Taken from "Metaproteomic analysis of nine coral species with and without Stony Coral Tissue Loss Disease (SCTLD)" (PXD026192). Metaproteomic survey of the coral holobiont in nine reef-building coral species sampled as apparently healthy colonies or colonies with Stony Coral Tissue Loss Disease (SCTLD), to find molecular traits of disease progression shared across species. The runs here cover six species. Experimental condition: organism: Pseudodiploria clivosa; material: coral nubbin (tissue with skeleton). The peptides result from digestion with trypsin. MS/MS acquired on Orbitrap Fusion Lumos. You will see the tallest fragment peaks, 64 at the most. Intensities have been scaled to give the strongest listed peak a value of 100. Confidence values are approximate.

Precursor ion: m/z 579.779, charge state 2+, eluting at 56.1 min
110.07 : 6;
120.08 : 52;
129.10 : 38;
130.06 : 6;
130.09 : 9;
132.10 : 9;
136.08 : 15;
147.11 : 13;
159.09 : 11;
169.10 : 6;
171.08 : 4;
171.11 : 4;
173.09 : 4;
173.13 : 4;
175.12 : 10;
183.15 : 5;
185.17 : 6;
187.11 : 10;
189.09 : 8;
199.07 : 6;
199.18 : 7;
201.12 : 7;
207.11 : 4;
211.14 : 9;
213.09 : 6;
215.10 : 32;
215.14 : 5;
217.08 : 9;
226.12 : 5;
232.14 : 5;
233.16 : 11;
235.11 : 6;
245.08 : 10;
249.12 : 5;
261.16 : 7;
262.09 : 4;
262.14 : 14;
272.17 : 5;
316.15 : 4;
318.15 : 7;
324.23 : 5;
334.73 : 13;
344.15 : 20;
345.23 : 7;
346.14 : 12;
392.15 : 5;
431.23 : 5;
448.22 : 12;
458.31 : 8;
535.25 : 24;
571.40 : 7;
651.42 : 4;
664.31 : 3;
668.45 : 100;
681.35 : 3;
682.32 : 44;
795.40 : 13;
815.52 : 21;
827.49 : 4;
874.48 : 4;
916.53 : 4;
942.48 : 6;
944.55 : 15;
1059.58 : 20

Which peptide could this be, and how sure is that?
ESFIFSWN[Deamidated]K 0.99

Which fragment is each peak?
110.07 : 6 none;
120.08 : 52 imm. F;
129.10 : 38 y1-H2O;
130.06 : 6 none;
130.09 : 9 y1-NH3;
132.10 : 9 none;
136.08 : 15 none;
147.11 : 13 y1;
159.09 : 11 imm. W;
169.10 : 6 none;
171.08 : 4 none;
171.11 : 4 none;
173.09 : 4 none;
173.13 : 4 none;
175.12 : 10 none;
183.15 : 5 none;
185.17 : 6 none;
187.11 : 10 none;
189.09 : 8 a2;
199.07 : 6 b2-H2O;
199.18 : 7 none;
201.12 : 7 none;
207.11 : 4 none;
211.14 : 9 none;
213.09 : 6 none;
215.10 : 32 none;
215.14 : 5 none;
217.08 : 9 b2;
226.12 : 5 none;
232.14 : 5 none;
233.16 : 11 none;
235.11 : 6 none;
245.08 : 10 none;
249.12 : 5 none;
261.16 : 7 none;
262.09 : 4 none;
262.14 : 14 y2;
272.17 : 5 none;
316.15 : 4 none;
318.15 : 7 none;
324.23 : 5 none;
334.73 : 13 none;
344.15 : 20 none;
345.23 : 7 none;
346.14 : 12 b3-H2O;
392.15 : 5 none;
431.23 : 5 none;
448.22 : 12 y3;
458.31 : 8 none;
535.25 : 24 y4;
571.40 : 7 none;
651.42 : 4 none;
664.31 : 3 y5-H2O;
668.45 : 100 none;
681.35 : 3 none;
682.32 : 44 y5;
795.40 : 13 y6;
815.52 : 21 none;
827.49 : 4 none;
874.48 : 4 none;
916.53 : 4 none;
942.48 : 6 y7;
944.55 : 15 none;
1059.58 : 20 none

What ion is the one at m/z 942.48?
For m/z 942.48, the assignment is y7: the last 7 residues (FIFSWNK), charge 1+.

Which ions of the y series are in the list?
y1, y2, y3, y4, y5, y6 and y7.

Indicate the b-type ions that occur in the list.
b2.